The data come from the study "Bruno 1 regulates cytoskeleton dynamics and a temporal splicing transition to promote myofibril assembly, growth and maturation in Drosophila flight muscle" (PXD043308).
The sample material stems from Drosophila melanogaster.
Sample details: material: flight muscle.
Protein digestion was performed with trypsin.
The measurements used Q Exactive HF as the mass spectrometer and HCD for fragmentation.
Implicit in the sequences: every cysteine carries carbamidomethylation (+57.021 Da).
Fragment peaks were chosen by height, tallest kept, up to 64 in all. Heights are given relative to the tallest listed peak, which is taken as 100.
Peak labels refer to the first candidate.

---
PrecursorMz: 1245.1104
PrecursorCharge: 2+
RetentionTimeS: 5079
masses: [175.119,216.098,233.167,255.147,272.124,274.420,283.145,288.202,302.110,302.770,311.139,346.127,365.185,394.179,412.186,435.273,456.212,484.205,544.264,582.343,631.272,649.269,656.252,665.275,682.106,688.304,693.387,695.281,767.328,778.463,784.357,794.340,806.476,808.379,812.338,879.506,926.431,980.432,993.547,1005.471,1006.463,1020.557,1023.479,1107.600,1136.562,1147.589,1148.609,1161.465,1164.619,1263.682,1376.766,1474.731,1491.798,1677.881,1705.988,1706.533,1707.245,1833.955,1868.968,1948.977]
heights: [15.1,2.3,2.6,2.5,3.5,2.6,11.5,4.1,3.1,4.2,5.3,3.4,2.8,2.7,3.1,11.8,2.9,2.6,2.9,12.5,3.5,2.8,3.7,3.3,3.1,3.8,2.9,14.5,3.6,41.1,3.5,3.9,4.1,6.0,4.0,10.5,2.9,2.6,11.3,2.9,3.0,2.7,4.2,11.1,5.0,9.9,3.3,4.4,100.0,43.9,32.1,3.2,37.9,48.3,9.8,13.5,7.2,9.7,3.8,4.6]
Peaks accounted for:
y1 175.12
y2 288.20
y3 435.27
y4 582.34
y6 778.46
y7 879.51
y8 993.55
y9 1107.60
y10 1164.62
y11 1263.68
y12 1376.77
y13 1491.80
y14 1677.88
y16 1833.96
y17 1948.98
b2 311.14
b3 412.19
b5 656.25
b7 812.34
y10-NH3 1147.59
b3-H2O 394.18
b7-H2O 794.34
b8-H2O 980.43
a2 283.15
int NT 216.10
int DGV 272.12
Potential peptides:
1) FYTEDGVWDLVGNNTPVFFIR (confidence 0.99)
Elemental formula: C118H165N27O33; Error: -0.0 ppm; Intensity explained: 75%; Protein: Catalase (Cat, P17336); Order not shown by the fragments: F1-Y2, G6-V7, P16-V17